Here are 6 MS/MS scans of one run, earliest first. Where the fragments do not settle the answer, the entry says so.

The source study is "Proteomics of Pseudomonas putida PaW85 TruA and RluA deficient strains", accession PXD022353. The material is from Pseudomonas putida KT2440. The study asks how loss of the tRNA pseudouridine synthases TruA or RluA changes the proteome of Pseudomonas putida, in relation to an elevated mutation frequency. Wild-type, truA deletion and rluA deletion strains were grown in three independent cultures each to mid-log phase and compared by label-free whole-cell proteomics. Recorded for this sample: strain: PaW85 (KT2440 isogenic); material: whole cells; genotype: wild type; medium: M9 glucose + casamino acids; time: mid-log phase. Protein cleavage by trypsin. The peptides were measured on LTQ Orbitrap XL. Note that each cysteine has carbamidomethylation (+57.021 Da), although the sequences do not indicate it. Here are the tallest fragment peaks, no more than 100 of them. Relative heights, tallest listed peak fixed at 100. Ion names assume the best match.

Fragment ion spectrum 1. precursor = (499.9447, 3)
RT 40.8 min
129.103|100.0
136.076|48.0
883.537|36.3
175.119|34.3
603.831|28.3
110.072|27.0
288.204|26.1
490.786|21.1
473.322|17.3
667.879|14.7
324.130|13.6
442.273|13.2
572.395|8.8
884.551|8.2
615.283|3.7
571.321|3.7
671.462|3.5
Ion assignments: 175.119 [y1 +R] | 473.322 [y4 +AVK] | 572.395 [y5 +V] | 671.462 [y6 +V] | 883.537 [y8 +PD] | 442.273 [y8++] | 603.831 [y11++ +DAH] | 667.879 [y12++ +K] | 615.283 [b5] | 324.130 [DAH internal] | 110.072 [immonium H] | 136.076 [immonium Y]
Best hit: YKDAHPDVVAVKR [high]

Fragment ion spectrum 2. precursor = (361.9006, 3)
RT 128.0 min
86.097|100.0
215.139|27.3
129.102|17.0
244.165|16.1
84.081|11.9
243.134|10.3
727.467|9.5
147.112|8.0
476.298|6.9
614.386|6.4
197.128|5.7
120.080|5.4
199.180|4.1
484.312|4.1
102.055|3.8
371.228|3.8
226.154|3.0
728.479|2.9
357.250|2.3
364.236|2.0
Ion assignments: 147.112 [y1 +K] | 244.165 [y2 +P] | 357.250 [y3 +L] | 614.386 [y5 +EK] | 727.467 [y6 +L] | 364.236 [y6++] | 243.134 [b2 +LE] | 129.102 [y1-H2O] | 226.154 [y2-H2O] | 476.298 [y8-H2O++] | 215.139 [a2] | 371.228 [LEK internal] | 484.312 [ILEK internal] | 84.081 [immonium K-NH3] | 86.097 [immonium L/I] | 102.055 [immonium E]
Best hit: LEILEKLPK picked at isotope +1 [fairly high]

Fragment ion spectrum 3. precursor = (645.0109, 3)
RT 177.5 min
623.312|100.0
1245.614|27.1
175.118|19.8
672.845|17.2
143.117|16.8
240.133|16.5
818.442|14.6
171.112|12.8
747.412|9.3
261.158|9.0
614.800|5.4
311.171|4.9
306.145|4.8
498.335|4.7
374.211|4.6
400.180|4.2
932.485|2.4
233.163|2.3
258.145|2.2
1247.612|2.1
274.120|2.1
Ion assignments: 175.118 [y1 +R] | 818.442 [y7] | 932.485 [y8 +N] | 1245.614 [y11 +PTD] | 623.312 [y11++] | 672.845 [y12++ +V] | 171.112 [b2 +GL] | 258.145 [b3 +S] | 614.800 [y11-NH3++] | 240.133 [b3-H2O] | 311.171 [b4-H2O] | 143.117 [a2] | 233.163 [FL-CO internal] | 261.158 [FL internal] | 306.145 [SAF internal]
Best hit: GLSAFLVPTDNPGFKVDR [fairly high]

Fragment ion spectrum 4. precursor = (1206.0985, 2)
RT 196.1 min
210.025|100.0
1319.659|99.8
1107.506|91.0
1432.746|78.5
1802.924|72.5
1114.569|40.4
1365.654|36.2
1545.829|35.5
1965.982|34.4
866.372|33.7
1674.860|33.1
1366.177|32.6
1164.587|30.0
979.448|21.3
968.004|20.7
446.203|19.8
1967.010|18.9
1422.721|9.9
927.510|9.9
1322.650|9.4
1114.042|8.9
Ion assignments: 1107.506 [y10] | 1319.659 [y12 +LV] | 1432.746 [y13 +I] | 1545.829 [y14 +L] | 1674.860 [y15 +E] | 1802.924 [y17 +GA] | 1965.982 [y18 +Y] | 446.203 [b5] | 866.372 [b9] | 979.448 [b10 +L]
Best hit: AAMTAYGAELILVTKEEGMEGAR [fairly high]

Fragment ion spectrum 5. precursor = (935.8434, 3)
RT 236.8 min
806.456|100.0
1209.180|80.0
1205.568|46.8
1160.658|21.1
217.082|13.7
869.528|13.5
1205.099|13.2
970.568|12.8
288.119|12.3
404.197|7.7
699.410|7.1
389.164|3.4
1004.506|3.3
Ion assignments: 699.410 [y6] | 869.528 [y8 +GI] | 970.568 [y9 +T] | 1160.658 [y21++] | 1209.180 [y22++ +P] | 217.082 [b2 +TD] | 288.119 [b3 +A] | 389.164 [b4 +T]
Best hit: TDATPPELLPMRDVVSLTGINPVTLR [fairly high]

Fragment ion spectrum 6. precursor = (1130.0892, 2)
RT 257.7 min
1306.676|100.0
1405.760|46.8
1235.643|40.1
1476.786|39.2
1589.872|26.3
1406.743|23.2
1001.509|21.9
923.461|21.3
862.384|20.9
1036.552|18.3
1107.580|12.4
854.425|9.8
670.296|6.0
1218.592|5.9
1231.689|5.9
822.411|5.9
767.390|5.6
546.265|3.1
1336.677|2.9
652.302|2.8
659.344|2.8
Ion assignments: 546.265 [y5] | 659.344 [y6 +L] | 822.411 [y7 +Y] | 923.461 [y8 +T] | 1036.552 [y9 +I] | 1107.580 [y10 +A] | 1235.643 [y11 +Q] | 1306.676 [y12 +A] | 1405.760 [y13 +V] | 1476.786 [y14 +A] | 1589.872 [y15 +L] | 1001.509 [y19++] | 670.296 [b7] | 854.425 [b9 +LA] | 1218.592 [y11-NH3] | 652.302 [b7-H2O]
Best hit: LGSPEGELAVAQAITYLACAPK [medium] / LGSPEGELAVAQAITYIACAPK [very low]
The sequence fits with Ile and with Leu.